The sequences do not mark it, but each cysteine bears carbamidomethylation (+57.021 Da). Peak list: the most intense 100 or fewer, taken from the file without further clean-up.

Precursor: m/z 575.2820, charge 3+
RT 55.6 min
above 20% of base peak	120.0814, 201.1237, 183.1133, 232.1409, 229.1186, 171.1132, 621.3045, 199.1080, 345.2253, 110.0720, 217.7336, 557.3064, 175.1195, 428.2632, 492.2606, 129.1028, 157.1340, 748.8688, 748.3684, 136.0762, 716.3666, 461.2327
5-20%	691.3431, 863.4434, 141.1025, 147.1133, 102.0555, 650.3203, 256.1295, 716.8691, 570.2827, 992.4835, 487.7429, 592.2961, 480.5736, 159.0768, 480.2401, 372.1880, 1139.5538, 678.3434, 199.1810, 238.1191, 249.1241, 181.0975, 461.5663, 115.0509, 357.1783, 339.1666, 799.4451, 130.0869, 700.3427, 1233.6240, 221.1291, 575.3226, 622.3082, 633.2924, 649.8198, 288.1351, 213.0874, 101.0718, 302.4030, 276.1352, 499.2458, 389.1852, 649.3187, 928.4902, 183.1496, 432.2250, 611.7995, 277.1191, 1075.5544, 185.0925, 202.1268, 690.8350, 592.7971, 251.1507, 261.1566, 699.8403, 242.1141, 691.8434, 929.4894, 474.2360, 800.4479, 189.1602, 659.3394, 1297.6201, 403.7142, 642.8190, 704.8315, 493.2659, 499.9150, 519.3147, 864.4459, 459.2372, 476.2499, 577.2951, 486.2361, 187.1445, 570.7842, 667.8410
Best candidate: LDPTGTFEK(+114.04)EM(+15.99)IGR [very strong, 99%]
PTMs: a diglycine remnant of ubiquitin on K9 and oxidation on M11; Chemical formula: C73H118N20O26S; Calculated monoisotopic mass: 1722.8247 Da; Precursor error: -0.3 ppm; Cleavages seen: 11 of 13; Protein: 2,4-dienoyl-CoA reductase [(3E)-enoyl-CoA-producing], mitochondrial (DECR1, Q16698); Location: 252-265; Taxon: Homo sapiens; Stretches of unproven order: L1-D2, G5-T6
Fragment matches:
- imm E, 102.0555
- imm F, 120.0814
- y1, 175.1195
- a2, 201.1237
- a2 iso1, 202.1268
- b2, 229.1186
- y2, 232.1409
- y4-NH3^2+, 238.1191
- PTG internal, 256.1295
- y3, 345.2253
- PTGT internal, 357.1783
- y4-CH4SO, 428.2632
- y6^2+, 432.2250
- y7-H2O^2+, 487.7429
- y4, 492.2606
- y4 iso1, 493.2659
- y12^3+, 499.2458
- y5-CH4SO, 557.3064
- y8^2+, 570.2827
- y8^2+ iso1, 570.7842
- y9-H2O^2+, 611.7995
- y5, 621.3045
- y5 iso1, 622.3082
- PTGTFE internal, 633.2924
- y10^2+, 649.3187
- y10^2+ iso1, 649.8198
- y10^2+ iso2, 650.3203
- y11-CH4SO^2+, 667.8410
- y11-H2O^2+, 690.8350
- y11^2+, 699.8403
- y11^2+ iso1, 700.3427
- y12-CH4SO^2+, 716.3666
- y12-CH4SO^2+ iso1, 716.8691
- y12^2+, 748.3684
- y12^2+ iso1, 748.8688
- y6-CH4SO, 799.4451
- y6-CH4SO iso1, 800.4479
- y6, 863.4434
- y6 iso1, 864.4459
- y7-CH4SO, 928.4902
- y7-CH4SO iso1, 929.4894
- y7, 992.4835
- y8-CH4SO, 1075.5544
- y8, 1139.5538
- y10-CH4SO, 1233.6240
- y10, 1297.6201

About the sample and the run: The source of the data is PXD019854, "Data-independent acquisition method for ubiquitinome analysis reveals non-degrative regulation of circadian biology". Sample species: Homo sapiens. The sample: strain: U2OS; material: cells; treatment: MG132 (proteasome inhibitor); dose: 10 µM; time: 4 h; medium: DMEM with 10% fetal bovine serum; extract: diGly (K-ε-GG) antibody enrichment; fraction: pool P1. Proteolytic enzyme: trypsin. The measurements used Q Exactive as the mass spectrometer and HCD for fragmentation.